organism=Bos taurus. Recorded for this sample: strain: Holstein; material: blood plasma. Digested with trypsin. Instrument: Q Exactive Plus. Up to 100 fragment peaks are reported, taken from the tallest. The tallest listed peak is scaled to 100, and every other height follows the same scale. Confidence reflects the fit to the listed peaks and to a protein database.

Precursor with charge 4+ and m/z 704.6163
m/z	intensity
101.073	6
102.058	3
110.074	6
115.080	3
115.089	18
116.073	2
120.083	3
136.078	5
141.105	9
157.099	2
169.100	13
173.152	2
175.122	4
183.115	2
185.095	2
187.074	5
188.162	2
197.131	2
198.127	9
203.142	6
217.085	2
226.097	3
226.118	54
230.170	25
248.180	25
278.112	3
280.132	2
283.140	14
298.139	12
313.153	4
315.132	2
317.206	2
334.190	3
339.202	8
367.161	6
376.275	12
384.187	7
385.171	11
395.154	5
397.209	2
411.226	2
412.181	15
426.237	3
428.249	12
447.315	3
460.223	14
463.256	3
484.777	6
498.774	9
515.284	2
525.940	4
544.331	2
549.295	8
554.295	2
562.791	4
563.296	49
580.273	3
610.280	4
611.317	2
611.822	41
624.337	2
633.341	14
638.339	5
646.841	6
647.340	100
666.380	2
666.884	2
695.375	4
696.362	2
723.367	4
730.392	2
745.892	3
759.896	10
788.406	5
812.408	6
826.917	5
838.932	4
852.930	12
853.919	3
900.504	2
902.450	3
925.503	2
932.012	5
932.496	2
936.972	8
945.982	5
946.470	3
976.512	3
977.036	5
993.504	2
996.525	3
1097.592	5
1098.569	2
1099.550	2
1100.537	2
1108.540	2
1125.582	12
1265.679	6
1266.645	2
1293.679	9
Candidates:
  (+229.16)-GRPQEAGAEPAPQGEVSLPAESPQLA - confident
Modified residues: a TMT 6/10/11-plex tag on the N-terminus | Formula: C118[13C]4H196N33[15N]O42 | Calculated monoisotopic mass: 2814.4351 Da | Explained intensity: 60% | Bonds covered: 13 of 25 | Cleavage: one end was not made by the enzyme | Residues whose order the peaks leave open: G1-G7, P12-Q13, V16-S17, P19-E21, P23-Q24, L25-A26
Peak labels: y(2) (203.14), PQ internal (226.12), tag ion (230.17), PQG internal (283.14), AEP internal (298.14), QGE internal (315.13), PQL internal (339.20), PAES internal (385.17), y(4)-17 (411.23), PQGE internal (412.18), b(6)-17^2 (426.24), y(4) (428.25), b(7)^2 (463.26), b(8)^2 (498.77), y(5) (515.28), b(9)-18^2 (554.30), b(9)^2 (563.30), PAPQGE internal (580.27), PAESPQ internal (610.28), b(10)^2 (611.82), b(11)-18^2 (638.34), b(11)^2 (647.34), b(13)^2 (759.90), b(14)^2 (788.41), y(8) (812.41), b(15)^2 (852.93), b(7) (925.50), b(17)-18^2 (936.97), b(17)^2 (945.98), b(18)-18^2 (993.50), a(9) (1097.59), b(9) (1125.58), a(11) (1265.68), b(11) (1293.68)